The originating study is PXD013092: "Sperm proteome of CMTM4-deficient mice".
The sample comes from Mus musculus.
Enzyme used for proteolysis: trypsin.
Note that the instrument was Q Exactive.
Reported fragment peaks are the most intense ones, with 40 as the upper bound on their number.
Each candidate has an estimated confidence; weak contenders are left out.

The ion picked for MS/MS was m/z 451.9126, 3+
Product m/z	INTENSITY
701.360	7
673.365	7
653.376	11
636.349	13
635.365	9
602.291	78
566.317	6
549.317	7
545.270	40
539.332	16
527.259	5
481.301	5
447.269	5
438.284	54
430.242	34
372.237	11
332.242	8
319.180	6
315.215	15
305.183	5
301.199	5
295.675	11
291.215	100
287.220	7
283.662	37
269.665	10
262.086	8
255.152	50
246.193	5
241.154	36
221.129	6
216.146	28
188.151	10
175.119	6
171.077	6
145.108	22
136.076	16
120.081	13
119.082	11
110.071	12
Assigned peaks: y1 +K[iTRAQ4plex] (291.215) | y2 +F (438.284) | y3 +T (539.332) | y4 +N (653.376) | b1 +[iTRAQ4plex]-A (216.146) | b2 +V (315.215) | b3 +D (430.242) | b4 +D (545.270) | b5 +G (602.291) | b6 +V (701.360) | y4-H2O (635.365) | y4-NH3 (636.349) | b4-H2O (527.259) | a1 (188.151) | a2 (287.220) | a6 (673.365) | imm. F (120.081) | tag ion (145.108)
First choice: [iTRAQ4plex]-AVDDGVNTFK[iTRAQ4plex], near certain
Calculated monoisotopic mass: 1352.7180 Da
Error: -1.5 ppm
Cleavages seen: 9 of 9
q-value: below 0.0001
Measured neutral mass: 1352.716 Da